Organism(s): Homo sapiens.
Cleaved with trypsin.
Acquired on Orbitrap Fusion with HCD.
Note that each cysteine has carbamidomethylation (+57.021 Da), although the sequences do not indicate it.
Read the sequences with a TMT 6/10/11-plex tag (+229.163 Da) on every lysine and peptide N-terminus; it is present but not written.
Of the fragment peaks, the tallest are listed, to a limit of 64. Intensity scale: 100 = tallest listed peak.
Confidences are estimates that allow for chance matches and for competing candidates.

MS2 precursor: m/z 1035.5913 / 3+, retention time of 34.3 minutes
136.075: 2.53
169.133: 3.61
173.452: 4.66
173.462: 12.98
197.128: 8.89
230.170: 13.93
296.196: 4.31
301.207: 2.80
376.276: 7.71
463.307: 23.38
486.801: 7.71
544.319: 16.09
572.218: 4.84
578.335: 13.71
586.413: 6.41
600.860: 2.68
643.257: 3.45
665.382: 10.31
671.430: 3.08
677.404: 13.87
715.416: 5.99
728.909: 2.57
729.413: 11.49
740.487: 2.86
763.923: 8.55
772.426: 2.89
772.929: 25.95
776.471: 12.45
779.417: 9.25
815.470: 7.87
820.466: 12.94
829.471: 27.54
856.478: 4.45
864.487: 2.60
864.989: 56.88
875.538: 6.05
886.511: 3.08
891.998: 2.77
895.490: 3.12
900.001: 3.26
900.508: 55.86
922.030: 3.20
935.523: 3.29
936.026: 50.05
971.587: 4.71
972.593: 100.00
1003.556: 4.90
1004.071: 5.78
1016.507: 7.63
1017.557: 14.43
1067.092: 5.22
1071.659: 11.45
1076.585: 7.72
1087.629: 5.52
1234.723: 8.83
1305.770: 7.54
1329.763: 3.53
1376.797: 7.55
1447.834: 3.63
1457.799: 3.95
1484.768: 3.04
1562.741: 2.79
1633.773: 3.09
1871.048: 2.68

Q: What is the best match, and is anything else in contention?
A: AWKQDLEQSLAAAYVPVVVDSK
Est. probability: 99%

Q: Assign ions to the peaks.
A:
imm Y	136.075
int. VP-CO	169.133
int. VP	197.128
cleaved tag	230.170
int. VPV	296.196
b1	301.207
y1	376.276
y2	463.307
b4^2	486.801
b5^2	544.319
y3	578.335
b6^2	600.860
b7^2	665.382
y4	677.404
y12-H2O^2	715.416
b8^2	729.413
b9-H2O^2	763.923
b9^2	772.929
y5	776.471
y14-H2O^2	815.470
b10-H2O^2	820.466
b10^2	829.471
b11-NH3^2	856.478
b11^2	864.989
y6	875.538
b12-NH3^2	891.998
b12^2	900.508
y21^3	935.523
b13^2	936.026
b4	972.593
b14^2	1017.557
b15^2	1067.092
y8	1071.659
b5	1087.629
y9	1234.723
y10	1305.770
b7	1329.763
y11	1376.797
y12	1447.834
b13	1871.048